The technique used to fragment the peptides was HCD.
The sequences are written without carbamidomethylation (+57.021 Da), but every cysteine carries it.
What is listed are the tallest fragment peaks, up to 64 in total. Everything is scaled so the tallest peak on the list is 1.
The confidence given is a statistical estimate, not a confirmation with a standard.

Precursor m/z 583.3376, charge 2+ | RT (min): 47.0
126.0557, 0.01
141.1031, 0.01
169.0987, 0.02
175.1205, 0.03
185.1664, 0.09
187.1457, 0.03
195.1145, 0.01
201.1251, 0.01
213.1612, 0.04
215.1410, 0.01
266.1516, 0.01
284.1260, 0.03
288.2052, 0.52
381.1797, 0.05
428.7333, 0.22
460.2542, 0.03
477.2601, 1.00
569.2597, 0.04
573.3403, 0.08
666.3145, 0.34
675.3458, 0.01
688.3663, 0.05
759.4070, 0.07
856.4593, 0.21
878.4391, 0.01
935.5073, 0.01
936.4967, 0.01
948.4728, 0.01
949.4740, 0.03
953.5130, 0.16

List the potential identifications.
LVPPADIGDLR
Posterior probability: 99%

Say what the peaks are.
internal PA-CO 141.1031, internal PA 169.0987, y1+ 175.1205, a2+ 185.1664, internal PP 195.1145, b2+ 213.1612, internal PPA 266.1516, internal PAD 284.1260, y2+ 288.2052, internal PPAD 381.1797, y8++ 428.7333, y4+ 460.2542, y9++ 477.2601, internal PADIGD 569.2597, y5+ 573.3403, y6+ 688.3663, y7+ 759.4070, y8+ 856.4593, y9-H2O+ 935.5073, y9+ 953.5130

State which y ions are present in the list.
y1, y2, y4, y5, y6, y7, y8 and y9.

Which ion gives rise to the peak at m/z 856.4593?
m/z 856.4593 is y8+: the last 8 residues (PADIGDLR), charge 1+.